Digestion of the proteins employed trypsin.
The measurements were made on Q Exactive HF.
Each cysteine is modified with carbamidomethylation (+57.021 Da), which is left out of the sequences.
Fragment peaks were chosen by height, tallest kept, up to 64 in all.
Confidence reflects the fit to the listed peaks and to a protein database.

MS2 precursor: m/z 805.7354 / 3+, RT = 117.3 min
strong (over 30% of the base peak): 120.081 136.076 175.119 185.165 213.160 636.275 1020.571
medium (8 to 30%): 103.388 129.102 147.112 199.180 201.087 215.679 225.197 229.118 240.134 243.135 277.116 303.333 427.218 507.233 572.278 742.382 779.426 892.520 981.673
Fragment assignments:
- 175.119: y1
- 240.134: b2
- 427.218: int. PITD
- 507.233: y4
- 572.278: y5-CH4SO
- 636.275: y5
- 742.382: y7-CH4SO
- 779.426: b7
- 892.520: b8
- 1020.571: b9
Call: [Gln->pyro-Glu]-QKPITDLLQLAEEM[Oxidation]GIENM[Oxidation]AR
Confidence in the match: fairly high, 90%
Mods: cyclisation to pyroglutamate on the N-terminus, oxidation on M14 and oxidation on M19 | Precursor mass error: +0.9 ppm | Bond coverage: 7 of 20 | Precursor neutral mass: 2414.184 Da